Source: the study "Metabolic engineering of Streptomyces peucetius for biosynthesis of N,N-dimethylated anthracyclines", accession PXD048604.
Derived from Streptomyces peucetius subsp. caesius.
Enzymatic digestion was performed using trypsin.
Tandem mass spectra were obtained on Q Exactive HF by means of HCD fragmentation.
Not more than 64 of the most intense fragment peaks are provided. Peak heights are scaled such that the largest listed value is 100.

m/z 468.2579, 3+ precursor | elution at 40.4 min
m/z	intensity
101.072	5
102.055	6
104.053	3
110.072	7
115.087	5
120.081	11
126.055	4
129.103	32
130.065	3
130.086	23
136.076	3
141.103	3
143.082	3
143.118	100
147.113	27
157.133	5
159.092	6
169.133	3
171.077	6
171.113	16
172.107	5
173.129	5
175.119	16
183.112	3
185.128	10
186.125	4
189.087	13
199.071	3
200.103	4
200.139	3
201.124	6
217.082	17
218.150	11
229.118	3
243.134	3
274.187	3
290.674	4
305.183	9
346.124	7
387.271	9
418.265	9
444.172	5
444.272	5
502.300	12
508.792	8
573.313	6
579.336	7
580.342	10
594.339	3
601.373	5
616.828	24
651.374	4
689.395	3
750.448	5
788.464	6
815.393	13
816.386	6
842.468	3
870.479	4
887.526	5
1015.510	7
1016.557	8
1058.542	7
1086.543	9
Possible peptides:
- GLSEEVVRDISAK, probability 99%
Mods: none | Formula: C59H103N17O22 | Monoisotopic mass: 1401.7464 Da | Error: +3.9 ppm | Bonds covered: 10 of 12 | Measured neutral mass: 1401.752 Da
Explained peaks: 147.113 -> y(1), 218.150 -> y(2), 305.183 -> y(3), 418.265 -> y(4), 689.395 -> y(6), 788.464 -> y(7), 887.526 -> y(8), 444.272 -> y(8)++, 508.792 -> y(9)++, 573.313 -> y(10)++, 616.828 -> y(11)++, 171.113 -> b(2), 129.103 -> y(1)-H2O, 130.086 -> y(1)-NH3, 200.139 -> y(2)-H2O, 201.124 -> y(2)-NH3, 143.118 -> a(2), 189.087 -> internal SE-CO, 199.071 -> internal SE-H2O, 217.082 -> internal SE, 229.118 -> internal EV, 346.124 -> internal SEE, 102.055 -> immonium E